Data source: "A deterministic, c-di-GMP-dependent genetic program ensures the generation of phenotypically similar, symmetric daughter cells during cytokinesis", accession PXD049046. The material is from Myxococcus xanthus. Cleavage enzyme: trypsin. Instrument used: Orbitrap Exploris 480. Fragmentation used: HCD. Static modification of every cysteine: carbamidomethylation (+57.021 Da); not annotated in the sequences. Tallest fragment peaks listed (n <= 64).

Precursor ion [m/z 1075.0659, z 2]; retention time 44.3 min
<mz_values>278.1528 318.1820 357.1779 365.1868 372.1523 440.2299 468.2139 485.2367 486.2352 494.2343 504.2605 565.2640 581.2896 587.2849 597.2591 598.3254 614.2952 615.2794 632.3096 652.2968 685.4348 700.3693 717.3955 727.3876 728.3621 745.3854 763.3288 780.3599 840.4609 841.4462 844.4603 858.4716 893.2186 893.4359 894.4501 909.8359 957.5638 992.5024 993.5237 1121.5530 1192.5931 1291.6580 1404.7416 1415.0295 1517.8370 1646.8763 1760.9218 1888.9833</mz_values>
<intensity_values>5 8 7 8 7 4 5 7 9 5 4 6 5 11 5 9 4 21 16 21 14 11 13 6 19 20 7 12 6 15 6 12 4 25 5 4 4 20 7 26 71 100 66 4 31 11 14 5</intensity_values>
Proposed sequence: LFGANELIVAEVLQSAESMK
Certainty: high, 99%
Mods: none
Elemental formula: C95H157N23O31S
Calculated monoisotopic mass: 2148.1137 Da
Explained intensity: 85%
Bonds covered: 17 of 19
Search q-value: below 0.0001
Precursor neutral mass: 2148.117 Da
Assigned peaks:
278.1528  y2
365.1868  y3
494.2343  y4
565.2640  y5
652.2968  y6
780.3599  y7
893.4359  y8
992.5024  y9
1121.5530  y10
1192.5931  y11
1291.6580  y12
1404.7416  y13
1517.8370  y14
1646.8763  y15
1760.9218  y16
1888.9833  y18
318.1820  b3
632.3096  b6
745.3854  b7
858.4716  b8
763.3288  y7-NH3
486.2352  b5-NH3
614.2952  b6-H2O
615.2794  b6-NH3
727.3876  b7-H2O
728.3621  b7-NH3
840.4609  b8-H2O
841.4462  b8-NH3
717.3955  a7
357.1779  internal NEL
372.1523  internal GANE